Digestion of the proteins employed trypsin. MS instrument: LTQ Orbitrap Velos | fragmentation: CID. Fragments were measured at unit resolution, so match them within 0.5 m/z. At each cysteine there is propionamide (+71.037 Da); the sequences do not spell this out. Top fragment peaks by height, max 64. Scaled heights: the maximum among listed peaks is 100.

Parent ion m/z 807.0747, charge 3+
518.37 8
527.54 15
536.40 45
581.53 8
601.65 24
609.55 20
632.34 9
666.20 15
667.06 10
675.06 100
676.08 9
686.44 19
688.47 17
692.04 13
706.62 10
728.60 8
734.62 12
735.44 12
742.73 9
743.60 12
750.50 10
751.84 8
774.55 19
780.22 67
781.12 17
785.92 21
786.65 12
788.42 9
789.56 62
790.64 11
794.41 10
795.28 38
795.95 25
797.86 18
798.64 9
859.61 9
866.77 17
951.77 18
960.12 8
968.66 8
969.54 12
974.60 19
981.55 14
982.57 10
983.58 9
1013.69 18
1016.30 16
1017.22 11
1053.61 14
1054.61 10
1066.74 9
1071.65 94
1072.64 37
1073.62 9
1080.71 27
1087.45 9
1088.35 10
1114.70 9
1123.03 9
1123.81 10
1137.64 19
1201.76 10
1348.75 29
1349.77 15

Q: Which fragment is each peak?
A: y4+ 518.37; y6+ 688.47; y7+ 789.56; y10+ 1071.65; y10++ 536.40; y17++ 969.54; b7+ 859.61; b10+ 1201.76; b11+ 1348.75; b11++ 675.06; b13++ 751.84; b15++ 866.77; b17++ 951.77; b18++ 1016.30; b19++ 1066.74; y9+ or b8+ 974.60; y7+ isotope 790.64; y10+ isotope 1072.64; b11+ isotope 1349.77

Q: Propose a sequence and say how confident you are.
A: RPDIVFMDINM(+15.99)PGQTGLETLR, probability 95%

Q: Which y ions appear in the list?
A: y4, y6, y7, y10 and y17.

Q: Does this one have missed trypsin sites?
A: No.

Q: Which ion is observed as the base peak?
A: What appears at m/z 675.06 is b11++, namely the first 11 residues (RPDIVFMDINM), charge 2+.